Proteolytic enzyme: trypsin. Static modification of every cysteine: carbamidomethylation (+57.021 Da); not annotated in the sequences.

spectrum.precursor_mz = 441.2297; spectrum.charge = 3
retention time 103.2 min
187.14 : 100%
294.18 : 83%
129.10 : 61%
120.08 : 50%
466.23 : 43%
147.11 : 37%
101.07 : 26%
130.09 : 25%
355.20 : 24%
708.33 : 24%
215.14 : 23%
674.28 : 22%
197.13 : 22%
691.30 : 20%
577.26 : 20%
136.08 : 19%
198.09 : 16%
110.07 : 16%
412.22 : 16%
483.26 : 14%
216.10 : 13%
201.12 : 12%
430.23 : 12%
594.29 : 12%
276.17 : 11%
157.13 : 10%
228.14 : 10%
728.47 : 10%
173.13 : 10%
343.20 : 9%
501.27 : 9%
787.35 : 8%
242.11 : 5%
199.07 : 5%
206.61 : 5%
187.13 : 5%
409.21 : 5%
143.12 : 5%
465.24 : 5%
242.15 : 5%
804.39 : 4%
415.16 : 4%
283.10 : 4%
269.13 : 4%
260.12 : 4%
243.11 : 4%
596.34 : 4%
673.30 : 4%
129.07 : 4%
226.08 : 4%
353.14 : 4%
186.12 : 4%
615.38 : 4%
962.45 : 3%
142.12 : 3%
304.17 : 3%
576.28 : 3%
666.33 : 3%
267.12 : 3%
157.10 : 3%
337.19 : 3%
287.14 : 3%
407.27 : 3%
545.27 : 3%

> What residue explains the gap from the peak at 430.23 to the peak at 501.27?
The residue mass of alanine (A) is 71.04, which matches the gap of 71.04.

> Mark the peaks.
a2 187.14 | y2 294.18 | y1-18 129.10 | Imm-F 120.08 | y4 466.23 | y1 147.11 | Imm-Q 101.07 | y1-17 130.09 | y6 708.33 | b2 215.14 | b2-18 197.13 | y6-17 691.30 | y5-17 577.26 | QS-18 internal 198.09 | b4-18 412.22 | b5-18 483.26 | QS internal 216.10 | b4 430.23 | y5 594.29 | y2-18 276.17 | LN internal 228.14 | b3 343.20 | b5 501.27 | y3 409.21 | LQ internal 242.15 | y7-17 804.39 | NQGD internal 415.16 | QSA-18 internal 269.13 | NQ internal 243.11 | b6-18 596.34 | y9-17 962.45 | QSA internal 287.14 | y10-18^2 545.27

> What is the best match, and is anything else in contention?
TLQSALNQGDFK - very high, 99%

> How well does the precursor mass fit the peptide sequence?
The error is -0.1 ppm relative to the theoretical m/z of 441.2297.

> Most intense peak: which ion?
m/z 187.14 is a2: the first 2 residues (TL), charge 1+, minus CO.

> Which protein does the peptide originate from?
Bifunctional enzyme IspD/IspF (ispDF, A0AB73QMT9, Helicobacter pylori), residues 191 to 202; the same sequence is also encoded elsewhere (other genes: 1).